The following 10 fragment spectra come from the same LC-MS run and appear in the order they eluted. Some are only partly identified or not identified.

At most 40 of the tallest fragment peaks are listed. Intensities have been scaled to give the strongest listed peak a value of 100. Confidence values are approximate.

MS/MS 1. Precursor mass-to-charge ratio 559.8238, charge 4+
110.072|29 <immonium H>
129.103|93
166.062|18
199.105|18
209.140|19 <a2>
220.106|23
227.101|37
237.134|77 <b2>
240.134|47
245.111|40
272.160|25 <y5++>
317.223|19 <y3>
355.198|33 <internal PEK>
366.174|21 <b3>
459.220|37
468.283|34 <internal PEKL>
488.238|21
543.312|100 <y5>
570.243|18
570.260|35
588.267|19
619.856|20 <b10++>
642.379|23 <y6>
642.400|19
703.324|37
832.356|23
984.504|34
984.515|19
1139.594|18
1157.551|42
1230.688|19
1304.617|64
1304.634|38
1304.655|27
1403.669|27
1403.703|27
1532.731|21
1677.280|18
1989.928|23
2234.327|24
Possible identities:
* VHEVKLRNYVVEKVPEKLG | 90%
Taxon: Homo sapiens; Order not shown by the fragments: V1-H2, V4-V10, V11-K13, P15-E16, K17-G19

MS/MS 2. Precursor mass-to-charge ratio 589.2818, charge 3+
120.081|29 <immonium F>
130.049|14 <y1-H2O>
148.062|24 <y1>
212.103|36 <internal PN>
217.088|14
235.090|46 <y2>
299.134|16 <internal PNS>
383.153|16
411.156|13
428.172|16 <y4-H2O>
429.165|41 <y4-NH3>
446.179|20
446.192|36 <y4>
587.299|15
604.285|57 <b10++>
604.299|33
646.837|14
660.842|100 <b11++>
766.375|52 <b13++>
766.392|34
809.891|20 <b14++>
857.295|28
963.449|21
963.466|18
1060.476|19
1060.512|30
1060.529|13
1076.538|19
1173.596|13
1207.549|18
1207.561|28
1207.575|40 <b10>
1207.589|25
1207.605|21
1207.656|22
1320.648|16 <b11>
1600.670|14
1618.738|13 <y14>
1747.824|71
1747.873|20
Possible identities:
* FPTKERAFDDIPNSE | 90%
Taxon: Homo sapiens; Order not shown by the fragments: P2-D10, P12-N13

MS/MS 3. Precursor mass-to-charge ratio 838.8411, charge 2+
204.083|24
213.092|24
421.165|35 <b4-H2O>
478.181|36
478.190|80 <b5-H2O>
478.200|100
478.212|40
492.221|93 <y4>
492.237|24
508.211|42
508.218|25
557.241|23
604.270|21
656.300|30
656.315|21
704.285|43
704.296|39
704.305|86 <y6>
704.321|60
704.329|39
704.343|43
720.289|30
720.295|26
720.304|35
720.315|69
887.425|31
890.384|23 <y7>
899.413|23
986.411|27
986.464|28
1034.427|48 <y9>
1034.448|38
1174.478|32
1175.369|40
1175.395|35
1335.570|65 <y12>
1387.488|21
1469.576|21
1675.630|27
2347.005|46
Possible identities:
* EPDPGM[+15.9949]SGWPDGRME | 85%
Taxon: Homo sapiens; Order not shown by the fragments: E1-D3, P4-M6, S7-G8, P10-D11, G12-E15

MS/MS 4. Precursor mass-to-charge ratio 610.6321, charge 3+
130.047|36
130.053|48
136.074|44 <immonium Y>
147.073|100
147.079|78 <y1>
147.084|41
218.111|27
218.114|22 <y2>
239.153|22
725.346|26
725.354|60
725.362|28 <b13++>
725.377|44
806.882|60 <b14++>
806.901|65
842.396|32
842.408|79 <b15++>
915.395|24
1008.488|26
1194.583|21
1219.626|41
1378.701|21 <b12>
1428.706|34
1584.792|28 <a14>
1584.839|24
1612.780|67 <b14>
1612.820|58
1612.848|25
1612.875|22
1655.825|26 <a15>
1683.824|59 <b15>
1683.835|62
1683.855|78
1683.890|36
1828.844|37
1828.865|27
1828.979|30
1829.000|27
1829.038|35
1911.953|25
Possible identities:
* SPADNKRYIFADAYAQ | 90%
Taxon: Homo sapiens; Order not shown by the fragments: S1-D12

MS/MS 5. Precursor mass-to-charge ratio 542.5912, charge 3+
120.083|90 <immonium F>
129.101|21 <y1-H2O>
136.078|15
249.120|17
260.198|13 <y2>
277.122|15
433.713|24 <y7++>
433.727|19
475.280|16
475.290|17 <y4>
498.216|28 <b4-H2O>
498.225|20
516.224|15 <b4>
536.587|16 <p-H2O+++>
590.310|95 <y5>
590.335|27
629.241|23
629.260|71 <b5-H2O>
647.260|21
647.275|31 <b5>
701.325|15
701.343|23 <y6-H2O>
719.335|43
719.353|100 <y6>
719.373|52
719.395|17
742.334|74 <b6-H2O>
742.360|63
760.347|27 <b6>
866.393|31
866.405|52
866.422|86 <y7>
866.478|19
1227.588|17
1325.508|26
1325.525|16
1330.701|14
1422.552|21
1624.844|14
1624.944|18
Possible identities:
* EEKEMIFEDTNLK | 99%
Taxon: Homo sapiens; Order not shown by the fragments: E1-E4, T10-N11, L12-K13

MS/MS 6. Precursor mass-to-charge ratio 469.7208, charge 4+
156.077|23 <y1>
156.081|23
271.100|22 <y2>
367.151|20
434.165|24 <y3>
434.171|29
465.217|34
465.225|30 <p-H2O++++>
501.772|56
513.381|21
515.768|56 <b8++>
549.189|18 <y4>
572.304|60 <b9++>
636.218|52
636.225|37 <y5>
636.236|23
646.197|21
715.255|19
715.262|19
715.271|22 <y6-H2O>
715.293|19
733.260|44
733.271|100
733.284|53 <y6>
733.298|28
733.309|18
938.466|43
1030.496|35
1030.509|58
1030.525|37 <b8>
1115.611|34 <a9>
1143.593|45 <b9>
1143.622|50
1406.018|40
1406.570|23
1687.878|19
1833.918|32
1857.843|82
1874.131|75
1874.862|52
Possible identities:
* KEETKDWILPSDYDH | 99%
Taxon: Homo sapiens; Order not shown by the fragments: K1-I8

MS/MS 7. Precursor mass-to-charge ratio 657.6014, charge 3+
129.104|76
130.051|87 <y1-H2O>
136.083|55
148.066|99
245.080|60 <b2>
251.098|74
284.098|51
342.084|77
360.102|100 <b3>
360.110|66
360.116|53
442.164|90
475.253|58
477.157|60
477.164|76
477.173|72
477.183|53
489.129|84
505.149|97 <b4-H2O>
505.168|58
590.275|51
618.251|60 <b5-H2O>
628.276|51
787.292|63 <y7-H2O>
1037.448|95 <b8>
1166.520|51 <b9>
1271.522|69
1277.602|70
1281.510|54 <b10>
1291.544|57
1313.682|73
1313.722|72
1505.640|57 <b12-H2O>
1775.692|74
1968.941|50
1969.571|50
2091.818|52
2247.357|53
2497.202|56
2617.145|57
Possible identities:
* EDDYIKSWEDNQQGDE | 90%
Taxon: Homo sapiens; Order not shown by the fragments: E1-D2, Y4-W8, N11-E16

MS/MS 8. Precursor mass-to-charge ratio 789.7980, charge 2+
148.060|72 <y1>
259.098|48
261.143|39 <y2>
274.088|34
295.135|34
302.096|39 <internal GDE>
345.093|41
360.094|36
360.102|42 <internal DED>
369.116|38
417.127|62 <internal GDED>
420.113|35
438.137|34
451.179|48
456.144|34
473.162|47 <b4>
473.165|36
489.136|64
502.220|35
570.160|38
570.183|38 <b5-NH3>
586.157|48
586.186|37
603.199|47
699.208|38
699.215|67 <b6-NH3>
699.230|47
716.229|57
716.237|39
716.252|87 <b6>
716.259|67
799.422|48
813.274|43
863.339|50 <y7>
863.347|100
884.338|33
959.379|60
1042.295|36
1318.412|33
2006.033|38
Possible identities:
* DDNQNEWGDEDLE | 90%
Taxon: Homo sapiens; Order not shown by the fragments: D1-Q4, N5-E6, W7-D11

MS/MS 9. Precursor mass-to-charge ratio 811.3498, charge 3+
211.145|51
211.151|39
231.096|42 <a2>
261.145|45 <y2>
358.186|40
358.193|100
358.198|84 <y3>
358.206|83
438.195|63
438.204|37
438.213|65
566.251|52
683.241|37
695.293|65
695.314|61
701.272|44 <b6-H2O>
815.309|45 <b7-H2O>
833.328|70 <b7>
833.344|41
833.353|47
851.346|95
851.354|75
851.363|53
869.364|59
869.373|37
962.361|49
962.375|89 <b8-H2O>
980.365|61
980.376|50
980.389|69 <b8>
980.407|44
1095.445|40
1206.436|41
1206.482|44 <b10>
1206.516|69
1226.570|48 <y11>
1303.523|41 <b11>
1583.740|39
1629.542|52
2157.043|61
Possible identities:
* EEETETNFPEPPQDQESSPIE | 90%
Taxon: Homo sapiens; Order not shown by the fragments: E1-N7, P9-E10, P12-S18, I20-E21

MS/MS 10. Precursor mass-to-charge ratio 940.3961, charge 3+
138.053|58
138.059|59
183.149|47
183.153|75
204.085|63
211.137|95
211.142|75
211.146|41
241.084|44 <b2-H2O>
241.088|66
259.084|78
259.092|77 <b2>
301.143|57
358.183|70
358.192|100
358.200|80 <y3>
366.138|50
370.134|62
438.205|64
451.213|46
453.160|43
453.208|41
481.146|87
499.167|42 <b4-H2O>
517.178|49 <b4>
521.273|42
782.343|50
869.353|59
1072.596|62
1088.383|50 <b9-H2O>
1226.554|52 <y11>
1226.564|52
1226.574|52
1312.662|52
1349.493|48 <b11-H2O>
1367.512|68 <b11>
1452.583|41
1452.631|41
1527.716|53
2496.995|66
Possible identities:
* EEEEEETETNFPEPPQDQESSPIE | 60%

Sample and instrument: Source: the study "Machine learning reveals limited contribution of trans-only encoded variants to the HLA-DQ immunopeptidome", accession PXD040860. The biological material was derived from Homo sapiens. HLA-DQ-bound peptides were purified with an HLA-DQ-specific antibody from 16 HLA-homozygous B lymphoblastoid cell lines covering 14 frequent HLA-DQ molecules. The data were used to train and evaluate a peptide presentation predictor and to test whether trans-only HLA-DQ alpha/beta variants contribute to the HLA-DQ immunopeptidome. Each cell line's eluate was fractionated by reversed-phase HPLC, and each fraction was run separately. Sample conditions: run type: fraction series; strain: IHW09004; material: HLA-homozygous B lymphoblastoid cells; medium: RPMI with 15% fetal bovine serum and sodium pyruvate; extract: HLA-DQ-bound peptides (SPVL3 antibody affinity eluate); fraction: RP-HPLC fraction 20. No protease was added before measurement. Data were collected on TripleTOF 5600.